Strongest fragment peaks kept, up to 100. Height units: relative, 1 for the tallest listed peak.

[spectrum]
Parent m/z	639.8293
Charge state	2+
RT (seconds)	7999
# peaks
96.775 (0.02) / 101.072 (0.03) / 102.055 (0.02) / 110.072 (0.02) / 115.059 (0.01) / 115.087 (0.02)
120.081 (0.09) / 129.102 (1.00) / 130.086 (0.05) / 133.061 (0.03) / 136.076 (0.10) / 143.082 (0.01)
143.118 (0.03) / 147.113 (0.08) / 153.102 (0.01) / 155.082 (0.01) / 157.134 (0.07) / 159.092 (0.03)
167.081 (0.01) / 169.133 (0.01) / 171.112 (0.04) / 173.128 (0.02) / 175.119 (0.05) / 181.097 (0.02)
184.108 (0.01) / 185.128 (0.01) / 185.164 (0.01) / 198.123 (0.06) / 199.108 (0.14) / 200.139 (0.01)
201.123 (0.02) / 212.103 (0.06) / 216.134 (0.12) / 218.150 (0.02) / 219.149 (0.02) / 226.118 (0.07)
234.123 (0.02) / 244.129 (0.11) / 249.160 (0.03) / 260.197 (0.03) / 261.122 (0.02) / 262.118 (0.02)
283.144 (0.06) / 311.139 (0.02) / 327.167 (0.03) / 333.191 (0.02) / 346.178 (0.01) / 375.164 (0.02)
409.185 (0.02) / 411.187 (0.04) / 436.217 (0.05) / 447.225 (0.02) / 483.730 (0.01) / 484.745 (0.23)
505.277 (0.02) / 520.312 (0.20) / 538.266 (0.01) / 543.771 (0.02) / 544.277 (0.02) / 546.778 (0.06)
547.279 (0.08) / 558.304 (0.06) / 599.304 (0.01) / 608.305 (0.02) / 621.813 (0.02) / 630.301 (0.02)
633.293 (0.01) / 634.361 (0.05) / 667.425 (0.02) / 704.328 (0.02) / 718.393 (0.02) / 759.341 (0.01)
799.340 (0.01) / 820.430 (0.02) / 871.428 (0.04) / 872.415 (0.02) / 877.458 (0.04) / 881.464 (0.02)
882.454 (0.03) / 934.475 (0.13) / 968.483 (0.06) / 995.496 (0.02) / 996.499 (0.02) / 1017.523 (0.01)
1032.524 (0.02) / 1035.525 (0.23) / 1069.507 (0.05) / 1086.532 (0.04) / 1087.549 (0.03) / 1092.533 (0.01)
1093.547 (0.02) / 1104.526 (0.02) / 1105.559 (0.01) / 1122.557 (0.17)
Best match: (+57.02)-VSTGGWNPYLK (confidence 0.85)
Modifications: carbamidomethylation on the N-terminus
Elemental formula: C59H87N15O17
Precursor error: +2.8 ppm
Intensity explained: 54%
Residues the ladder does not order: P8-Y9
Fragment annotation: 147.113 is y1, 260.197 is y2, 520.312 is y4, 634.361 is y5, 820.430 is y6, 877.458 is y7, 934.475 is y8, 1035.525 is y9, 1122.557 is y10, 244.129 is b2, 759.341 is b7, 130.086 is y1-NH3, 1017.523 is y9-H2O, 226.118 is b2-H2O, 327.167 is b3-H2O, 129.102 is a1, 216.134 is a2, 184.108 is internal NP-CO, 212.103 is internal NP, 261.122 is internal PY, 375.164 is internal NPY, 136.076 is Y immonium, 159.092 is W immonium

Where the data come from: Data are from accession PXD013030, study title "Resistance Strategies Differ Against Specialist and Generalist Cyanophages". Conditions of this sample: organism: Synechococcus; treatment: cyanophage infection. The digesting enzyme was trypsin. The fragmentation method was HCD, and the measurements were made on Q Exactive.